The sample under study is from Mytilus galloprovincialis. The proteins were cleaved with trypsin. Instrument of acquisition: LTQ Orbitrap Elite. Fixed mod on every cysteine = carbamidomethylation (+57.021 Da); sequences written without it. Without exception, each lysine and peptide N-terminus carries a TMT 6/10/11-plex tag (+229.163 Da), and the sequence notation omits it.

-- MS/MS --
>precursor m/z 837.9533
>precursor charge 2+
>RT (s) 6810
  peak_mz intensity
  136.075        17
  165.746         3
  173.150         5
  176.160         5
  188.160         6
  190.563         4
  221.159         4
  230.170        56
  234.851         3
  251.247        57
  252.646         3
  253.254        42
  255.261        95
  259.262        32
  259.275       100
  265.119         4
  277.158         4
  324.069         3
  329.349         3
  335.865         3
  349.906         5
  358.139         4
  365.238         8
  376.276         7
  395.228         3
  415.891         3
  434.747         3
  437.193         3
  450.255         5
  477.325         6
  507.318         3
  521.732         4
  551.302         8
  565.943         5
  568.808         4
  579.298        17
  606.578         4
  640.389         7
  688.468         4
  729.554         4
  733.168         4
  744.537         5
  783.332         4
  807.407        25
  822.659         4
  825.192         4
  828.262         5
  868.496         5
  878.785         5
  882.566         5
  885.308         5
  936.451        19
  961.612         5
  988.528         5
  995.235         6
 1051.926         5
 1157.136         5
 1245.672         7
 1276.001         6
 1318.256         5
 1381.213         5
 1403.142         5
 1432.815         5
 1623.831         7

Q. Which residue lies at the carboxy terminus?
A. That is lysine (K).

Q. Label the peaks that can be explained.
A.
| m/z | ion |
|---|---|
| 376.276 | y1 +K |
| 477.325 | y2 +T |
| 640.389 | y3 +Y |
| 868.496 | y5 +EV |
| 434.747 | y5²⁺ |
| 450.255 | b2 +YG |
| 579.298 | b3 +E |
| 807.407 | b5 +ID |
| 936.451 | b6 +E |
| 365.238 | a1 |
| 551.302 | a3 |
| 136.075 | imm Y |
| 230.170 | intact tag |

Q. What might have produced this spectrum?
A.
1. YGEIDEVYTK (0.99)